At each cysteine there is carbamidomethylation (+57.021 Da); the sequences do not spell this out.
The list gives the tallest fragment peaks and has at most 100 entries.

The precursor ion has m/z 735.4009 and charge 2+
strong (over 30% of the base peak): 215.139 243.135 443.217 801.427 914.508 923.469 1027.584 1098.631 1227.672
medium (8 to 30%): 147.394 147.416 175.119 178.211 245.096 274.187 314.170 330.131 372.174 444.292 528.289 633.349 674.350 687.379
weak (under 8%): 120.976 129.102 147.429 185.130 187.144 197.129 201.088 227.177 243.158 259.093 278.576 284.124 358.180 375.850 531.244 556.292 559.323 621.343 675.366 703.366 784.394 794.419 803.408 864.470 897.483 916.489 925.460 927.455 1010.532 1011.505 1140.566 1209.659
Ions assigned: 175.119 is y1, 274.187 is y2, 444.292 is y4, 559.323 is y5, 687.379 is y6, 801.427 is y7, 914.508 is y8, 1027.584 is y9, 1098.631 is y10, 1227.672 is y11, 243.135 is b2, 372.174 is b3, 443.217 is b4, 556.292 is b5, 784.394 is y7-NH3, 897.483 is y8-NH3, 1209.659 is y11-H2O, 215.139 is a2, 185.130 is internal AL, 201.088 is internal EA, 227.177 is internal LL, 259.093 is internal EE, 314.170 is internal EAL, 330.131 is internal EEA
Top candidate: IEEALLNQDAVVR
Match confidence: confident
Modified residues: none; Monoisotopic mass: 1468.7886 Da; Precursor mass error: -0.9 ppm; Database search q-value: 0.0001; Protein's organism: Trichoplusia ni; Neutral mass: 1468.787 Da; Order taken from the database: I1-E2, A10-V11

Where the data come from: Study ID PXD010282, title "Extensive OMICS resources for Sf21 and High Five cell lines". Organisms in this study: Spodoptera frugiperda and Trichoplusia ni. Protein cleavage by trypsin. Fragment peaks have been charge-reduced to 1+ wherever their charge could be determined.